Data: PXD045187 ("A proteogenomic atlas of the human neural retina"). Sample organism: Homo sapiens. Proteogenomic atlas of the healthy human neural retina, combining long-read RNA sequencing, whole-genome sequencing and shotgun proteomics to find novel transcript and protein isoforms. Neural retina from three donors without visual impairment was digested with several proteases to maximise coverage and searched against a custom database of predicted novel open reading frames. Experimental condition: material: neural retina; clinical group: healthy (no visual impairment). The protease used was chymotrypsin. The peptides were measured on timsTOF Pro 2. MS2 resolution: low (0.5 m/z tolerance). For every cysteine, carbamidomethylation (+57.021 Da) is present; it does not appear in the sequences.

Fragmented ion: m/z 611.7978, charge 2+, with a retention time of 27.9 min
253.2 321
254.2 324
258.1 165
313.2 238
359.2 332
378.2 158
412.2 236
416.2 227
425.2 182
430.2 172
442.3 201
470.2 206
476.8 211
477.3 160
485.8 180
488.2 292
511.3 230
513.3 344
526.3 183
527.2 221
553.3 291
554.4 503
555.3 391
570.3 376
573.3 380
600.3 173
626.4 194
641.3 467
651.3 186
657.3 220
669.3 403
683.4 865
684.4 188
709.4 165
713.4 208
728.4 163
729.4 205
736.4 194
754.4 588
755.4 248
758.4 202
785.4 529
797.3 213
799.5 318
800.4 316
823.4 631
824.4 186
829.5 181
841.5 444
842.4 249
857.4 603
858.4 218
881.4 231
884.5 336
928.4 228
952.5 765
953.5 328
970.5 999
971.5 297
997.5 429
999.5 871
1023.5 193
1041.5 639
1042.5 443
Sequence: AIGALQEASEAY
Est. probability: 0.99
Modifications: none
Chemical formula: C53H83N13O20
Monoisotopic mass: 1221.5877 Da
Explained intensity: 43%
Backbone bonds with an ion: 8 of 11
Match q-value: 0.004
Residues whose order the peaks leave open: A1-A4
Annotation: 253.2 y2 | 313.2 b4 | 554.4 b6 | 651.3 y6-H2O | 669.3 y6 | 683.4 b7 | 684.4 b7+i | 736.4 b8-H2O | 754.4 b8 | 755.4 b8+i | 797.3 y7 | 823.4 b9-H2O | 841.5 b9 | 842.4 b9+i | 952.5 b10-H2O | 953.5 b10-H2O+i | 970.5 b10 | 971.5 b10+i | 1023.5 b11-H2O | 1041.5 b11 | 1042.5 b11+i